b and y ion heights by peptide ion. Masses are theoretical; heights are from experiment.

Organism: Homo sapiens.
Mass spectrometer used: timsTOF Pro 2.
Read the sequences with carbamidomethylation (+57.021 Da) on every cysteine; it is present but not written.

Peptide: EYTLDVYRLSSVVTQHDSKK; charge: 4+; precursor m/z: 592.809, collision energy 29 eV
307.666 100 <y5 2+>
873.979 78 <y15 2+>
742.384 75 <y6>
471.754 71 <y8 2+>
664.330 68 <b11 2+>
520.756 63 <b8 2+>
931.492 61 <y16 2+>
614.326 58 <y5>
422.220 57 <y7 2+>
293.113 51 <b2>
824.444 51 <y14 2+>
988.034 51 <y17 2+>
608.320 51 <y11 2+>
394.161 43 <b3>
843.432 42 <y7>
942.500 39 <y8>
1128.601 35 <y10>
884.404 31 <b7>
622.272 8 <b5>

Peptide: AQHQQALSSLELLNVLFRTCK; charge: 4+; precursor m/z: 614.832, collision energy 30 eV
753.429 100 <y12 2+>
519.282 78 <y8 2+>
664.316 68 <b6>
840.461 64 <y14 2+>
796.945 60 <y13 2+>
337.162 53 <b3>
816.939 47 <b15 2+>
1263.724 47 <y10>
897.003 45 <y15 2+>
632.366 45 <y10 2+>
824.445 41 <y6>
575.824 39 <y9 2+>
923.513 37 <y7>
332.662 37 <b6 2+>
1037.556 31 <y8>
711.361 25 <y5>
593.279 25 <b5>
864.432 25 <b8>
951.464 23 <b9>
465.220 22 <b4>
777.400 18 <b7>
1150.640 18 <y9>
564.292 18 <y4>
696.887 8 <y11 2+>

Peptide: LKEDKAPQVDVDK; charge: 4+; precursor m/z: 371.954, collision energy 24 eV
476.235 100 <y4>
800.415 95 <y7>
343.198 94 <b6 2+>
361.208 83 <y3>
242.186 69 <b2>
505.287 61 <b9 2+>
486.256 60 <b4>
371.229 59 <b3>
575.304 9 <y5>

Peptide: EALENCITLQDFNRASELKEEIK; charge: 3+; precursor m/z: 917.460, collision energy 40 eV
910.481 100 <y15 2+>
789.910 89 <y13 2+>
1046.573 82 <y9>
853.939 66 <y14 2+>
443.214 64 <b4>
961.005 61 <y16 2+>
1219.105 60 <y20 2+>
1097.562 60 <y18 2+>
1053.002 56 <b18 2+>
1154.584 54 <y19 2+>
717.287 52 <b6>
1017.547 51 <y17 2+>
314.171 51 <b3>
732.396 48 <y12 2+>
557.257 47 <b5>
1275.647 47 <y21 2+>
888.504 46 <y7>
646.377 37 <y5>
1302.634 33 <b22 2+>
830.371 5 <b7>
1316.717 5 <y11>

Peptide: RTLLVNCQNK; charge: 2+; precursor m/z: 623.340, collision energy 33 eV
549.245 100 <y4>
875.440 49 <y7>
988.524 49 <y8>
857.466 48 <b7>
1099.568 47 <b9>
583.393 44 <b5>
985.525 41 <b8>
697.436 39 <b6>
762.356 33 <y6>
663.288 28 <y5>
484.324 26 <b4>
1089.572 16 <y9>

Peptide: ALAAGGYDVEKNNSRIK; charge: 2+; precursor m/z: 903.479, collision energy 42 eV
604.309 100 <b7>
327.203 87 <b4>
1189.585 86 <b12>
256.166 83 <b3>
859.511 74 <y7>
1479.755 66 <y13>
731.416 63 <y6>
719.336 61 <b8>
818.404 56 <b9>
988.553 43 <y8>
441.246 40 <b6>
1550.792 34 <y14>
947.447 30 <b10>
1422.734 22 <y12>
1202.649 17 <y10>
1087.622 16 <y9>

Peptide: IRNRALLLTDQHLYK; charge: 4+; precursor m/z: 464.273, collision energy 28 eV
583.854 100 <b10 2+>
647.883 45 <b11 2+>
419.275 35 <b7 2+>
423.260 15 <y3>
904.452 14 <y7>
475.817 11 <b8 2+>
310.176 11 <y2>
716.413 9 <b12 2+>
950.626 9 <b8>
526.340 9 <b9 2+>
560.319 9 <y4>
362.732 9 <b6 2+>
306.190 8 <b5 2+>
452.730 7 <y7 2+>
803.405 7 <y6>
688.378 6 <y5>
724.458 6 <b6>
384.235 6 <b3>
270.192 5 <b2>
1017.536 3 <y8>
611.374 3 <b5>
540.336 3 <b4>
837.542 2 <b7>

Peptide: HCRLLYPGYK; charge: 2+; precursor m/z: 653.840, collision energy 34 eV
567.282 100 <b4>
1009.583 95 <y8>
627.314 78 <y5>
940.482 77 <b7>
997.504 70 <b8>
843.429 67 <b6>
464.250 66 <y4>
1169.614 59 <y9>
680.366 58 <b5>
1160.567 20 <b9>

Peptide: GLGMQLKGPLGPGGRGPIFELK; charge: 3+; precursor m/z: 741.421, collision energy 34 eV
487.233 100 <b5>
982.033 93 <b20 2+>
747.925 86 <y15 2+>
1083.117 76 <y21 2+>
868.515 75 <y17 2+>
1038.575 73 <b21 2+>
995.571 70 <b10>
811.972 64 <y16 2+>
710.398 63 <b15 2+>
389.239 60 <y3>
600.317 60 <b6>
1227.684 57 <y12>
260.197 55 <y2>
1052.592 50 <b11>
1437.821 46 <y14>
359.175 42 <b4>
728.412 41 <b7>
932.544 26 <y18 2+>
785.434 10 <b8>